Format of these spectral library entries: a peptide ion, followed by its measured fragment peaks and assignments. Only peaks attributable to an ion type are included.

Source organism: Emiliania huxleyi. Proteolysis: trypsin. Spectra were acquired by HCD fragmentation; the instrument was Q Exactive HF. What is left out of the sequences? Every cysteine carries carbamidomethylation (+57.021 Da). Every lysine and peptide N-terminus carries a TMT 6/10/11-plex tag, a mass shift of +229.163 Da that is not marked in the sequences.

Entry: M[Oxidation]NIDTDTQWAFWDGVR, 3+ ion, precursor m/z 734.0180
101.071	5	immonium Q
120.081	33	immonium F
158.093	11	y1-NH3
159.092	90	immonium W
175.119	35	y1
230.171	100	whole tag
331.209	50	y3
377.206	4	b1
427.252	18	b2-CH4SO
446.237	7	y4
491.249	16	b2
540.335	6	b3-CH4SO
576.338	5	a3
604.333	11	b3
632.316	10	y5
655.362	23	b4-CH4SO
719.360	10	b4
779.384	10	y6
850.422	8	y7
871.436	7	b6-CH4SO
935.436	5	b6
Chance of being right: 0.99

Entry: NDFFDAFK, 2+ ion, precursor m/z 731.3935
120.081	29	immonium F
230.170	100	whole tag
316.218	4	a1
344.213	10	b1
359.249	2	y1-NH3
376.276	37	y1
459.240	31	b2
523.344	7	y2
578.314	3	a3
594.381	17	y3
606.309	7	b3
691.396	2	y4-H2O
709.409	4	y4
725.382	2	a4
753.378	2	b4
856.478	2	y5
868.404	14	b5
939.442	2	b6
1003.545	4	y6
Chance of being right: 0.99

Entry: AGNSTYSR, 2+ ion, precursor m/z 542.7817
112.087	6	immonium R-NH3
136.076	23	immonium Y
157.109	1	y1-H2O
158.093	14	y1-NH3
175.119	28	y1
230.170	100	whole tag
245.125	6	y2-NH3
259.104	1	internal GNS
262.151	3	y2
273.213	10	a1
301.208	8	b1
358.229	6	b2
408.188	3	y3-NH3
425.215	1	y3
444.278	3	a3
472.272	7	b3
526.262	1	y4
531.309	4	a4
534.273	1	p-NH3++
559.304	6	b4
613.294	1	y5
632.358	6	a5
642.340	7	b5-H2O
660.353	11	b5
784.360	1	y7
795.420	3	a6
823.416	1	b6
Chance of being right: 0.99

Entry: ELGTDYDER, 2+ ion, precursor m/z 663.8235
102.055	1	immonium E
112.087	5	immonium R-NH3
136.076	11	immonium Y
141.066	1	internal GT-H2O
157.108	4	y1-H2O
158.093	12	y1-NH3
159.077	1	internal GT
175.119	65	y1
199.071	1	internal TD-H2O
217.082	2	internal TD
230.170	95	whole tag
245.077	2	internal DE
251.103	3	internal DY-CO
279.098	3	internal DY
286.151	9	y2-H2O
287.135	13	y2-NH3
304.162	100	y2
331.218	17	a1
359.213	35	b1
402.162	2	y3-NH3
444.302	5	a2
472.297	10	b2
529.319	8	b3
582.252	8	y4
602.372	2	a4
612.354	2	b4-H2O
630.366	3	b4
727.381	1	b5-H2O
745.393	16	b5
855.346	1	y7
908.455	2	b6
968.433	3	y8
1023.484	8	b7
Chance of being right: 0.99

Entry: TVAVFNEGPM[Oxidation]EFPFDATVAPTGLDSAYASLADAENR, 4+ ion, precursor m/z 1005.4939
120.081	46	immonium F
136.076	51	immonium Y
158.093	16	y1-NH3
175.119	52	y1
230.171	87	whole tag
238.119	47	internal PTG-H2O
256.129	36	internal PTG
272.136	33	y2-NH3
289.162	97	y2
331.218	18	b1
360.155	42	internal PFD
369.214	13	internal TVAP
387.188	10	internal DATV
418.205	23	y3
430.287	34	b2
472.216	10	y4-NH3
473.329	12	a3
484.241	33	internal PTGLD
489.242	100	y4
501.324	53	b3
600.392	74	b4
604.269	49	y5
675.306	52	y6
747.461	18	b5
788.390	18	y7
861.504	14	b6
875.422	31	y8
946.457	25	y9
990.546	45	b7
1047.569	28	b8
1109.525	15	y10
Chance of being right: 0.90